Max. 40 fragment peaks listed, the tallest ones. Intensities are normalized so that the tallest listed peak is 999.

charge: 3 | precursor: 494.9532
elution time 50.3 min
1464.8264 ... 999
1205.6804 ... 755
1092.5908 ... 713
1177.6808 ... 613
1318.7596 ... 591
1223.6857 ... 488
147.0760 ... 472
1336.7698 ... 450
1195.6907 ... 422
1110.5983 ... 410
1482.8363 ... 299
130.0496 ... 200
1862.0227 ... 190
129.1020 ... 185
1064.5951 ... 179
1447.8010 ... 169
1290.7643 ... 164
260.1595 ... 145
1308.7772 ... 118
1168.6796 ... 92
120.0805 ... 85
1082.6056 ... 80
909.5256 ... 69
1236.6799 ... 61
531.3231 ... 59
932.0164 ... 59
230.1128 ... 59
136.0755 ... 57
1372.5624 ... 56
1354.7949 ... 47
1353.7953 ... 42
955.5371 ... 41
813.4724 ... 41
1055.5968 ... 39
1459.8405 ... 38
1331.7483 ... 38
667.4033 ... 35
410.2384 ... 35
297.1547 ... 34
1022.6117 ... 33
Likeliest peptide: EGKIEIFRHILQ
Confidence: 98%
Modifications: none; Formula: C68H111N19O18; Theoretical neutral mass: 1481.8354 Da; Bond coverage: 7 of 11; Source protein: Transient receptor potential cation channel subfamily V member 2 (TRPV2, Q5EA32); Location: 300-311; Order taken from the database: G2-K3, E5-I6, F7-H9
Assignments:
120.0805 immonium F
130.0496 y1-NH3
147.0760 y1
260.1595 y2
297.1547 b3-H2O
410.2384 b4-H2O
813.4724 y6
909.5256 y7-NH3
955.5371 b8-H2O
1055.5968 y8
1082.6056 a9
1092.5908 b9-H2O
1110.5983 b9
1168.6796 y9
1195.6907 a10
1205.6804 b10-H2O
1223.6857 b10
1308.7772 a11
1318.7596 b11-H2O
1336.7698 b11
1353.7953 y11
1354.7949 y11 isotope
1482.8363 prec

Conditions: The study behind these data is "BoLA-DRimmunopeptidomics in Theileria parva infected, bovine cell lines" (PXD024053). The biological material was derived from Bos taurus. Enzyme field: none; sample not digested.